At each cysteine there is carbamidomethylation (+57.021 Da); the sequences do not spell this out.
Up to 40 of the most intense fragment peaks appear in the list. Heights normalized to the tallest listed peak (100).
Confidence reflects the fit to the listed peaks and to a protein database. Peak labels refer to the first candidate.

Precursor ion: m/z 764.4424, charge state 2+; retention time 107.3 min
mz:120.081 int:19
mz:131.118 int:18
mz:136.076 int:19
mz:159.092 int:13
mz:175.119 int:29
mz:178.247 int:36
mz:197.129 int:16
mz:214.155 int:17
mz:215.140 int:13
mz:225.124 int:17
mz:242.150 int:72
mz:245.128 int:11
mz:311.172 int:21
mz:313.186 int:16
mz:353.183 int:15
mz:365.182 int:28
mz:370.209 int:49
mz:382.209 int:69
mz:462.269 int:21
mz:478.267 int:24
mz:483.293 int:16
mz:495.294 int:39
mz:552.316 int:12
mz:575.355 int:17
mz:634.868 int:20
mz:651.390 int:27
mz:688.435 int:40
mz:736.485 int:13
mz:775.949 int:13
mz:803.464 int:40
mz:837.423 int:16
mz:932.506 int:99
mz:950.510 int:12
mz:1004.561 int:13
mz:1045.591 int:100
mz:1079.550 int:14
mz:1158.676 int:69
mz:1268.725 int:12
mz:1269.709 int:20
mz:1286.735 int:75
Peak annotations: y1 175.119 | a2 214.155 | b2-NH3 225.124 | b2 242.150 | y2-NH3 245.128 | b3-NH3 353.183 | b3 370.209 | y4 462.269 | b4 483.293 | y5 575.355 | y11-H2O^2 634.868 | y6 688.435 | y7 803.464 | y8 932.506 | y9 1045.591 | y10 1158.676 | y11-H2O 1268.725 | y11-NH3 1269.709 | y11 1286.735
Proposed sequence: LQQLIEDLLSLSR [0.99]
Modified residues: none | Monoisotopic mass: 1526.8668 Da | Precursor mass error: +2.2 ppm | Intensity explained: 62% | Bonds covered: 9 of 12 | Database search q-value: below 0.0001 | Measured neutral mass: 1526.870 Da | Order taken from the database: L1-Q2, S10-S12

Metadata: In terms of species, the sample is from Moorella thermoacetica ATCC 39073. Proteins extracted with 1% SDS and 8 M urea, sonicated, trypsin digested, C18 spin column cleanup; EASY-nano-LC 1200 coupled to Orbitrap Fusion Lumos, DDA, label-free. Sample details: strain: ATCC 39073. Proteins were digested with trypsin. These are HCD spectra acquired on Orbitrap Fusion Lumos.